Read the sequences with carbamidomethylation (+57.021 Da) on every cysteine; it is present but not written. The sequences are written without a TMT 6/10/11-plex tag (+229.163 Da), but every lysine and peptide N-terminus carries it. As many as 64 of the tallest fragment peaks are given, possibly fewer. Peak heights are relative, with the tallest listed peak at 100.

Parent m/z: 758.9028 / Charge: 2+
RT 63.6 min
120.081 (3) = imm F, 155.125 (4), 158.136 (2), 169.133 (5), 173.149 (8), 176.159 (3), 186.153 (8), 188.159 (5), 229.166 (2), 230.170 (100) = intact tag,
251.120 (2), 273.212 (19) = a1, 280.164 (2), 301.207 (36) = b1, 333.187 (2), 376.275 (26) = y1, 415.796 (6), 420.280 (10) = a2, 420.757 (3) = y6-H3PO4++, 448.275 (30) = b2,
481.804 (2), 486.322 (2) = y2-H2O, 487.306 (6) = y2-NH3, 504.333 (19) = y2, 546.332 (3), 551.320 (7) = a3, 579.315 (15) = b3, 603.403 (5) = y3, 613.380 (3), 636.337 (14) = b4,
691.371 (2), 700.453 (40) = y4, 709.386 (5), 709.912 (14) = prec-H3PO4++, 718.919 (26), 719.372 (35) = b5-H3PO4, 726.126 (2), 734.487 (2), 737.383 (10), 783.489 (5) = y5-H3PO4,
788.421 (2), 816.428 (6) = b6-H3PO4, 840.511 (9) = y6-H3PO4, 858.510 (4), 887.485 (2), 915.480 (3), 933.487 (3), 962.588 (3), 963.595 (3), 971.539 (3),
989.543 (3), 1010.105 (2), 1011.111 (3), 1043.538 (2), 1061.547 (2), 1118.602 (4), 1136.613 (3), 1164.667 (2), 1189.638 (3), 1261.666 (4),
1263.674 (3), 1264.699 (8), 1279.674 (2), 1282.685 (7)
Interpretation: AFMGT[Phospho]PVQK
Assignment confidence: 99%
Cleavages seen: 8 of 8; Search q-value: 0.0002; Protein's organism: Homo sapiens; Neutral mass: 1515.791 Da

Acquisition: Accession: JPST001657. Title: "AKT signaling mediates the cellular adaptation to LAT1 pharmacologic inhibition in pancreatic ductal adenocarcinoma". Taxonomy: Homo sapiens. Cleaved with trypsin. Instrument used: Q Exactive.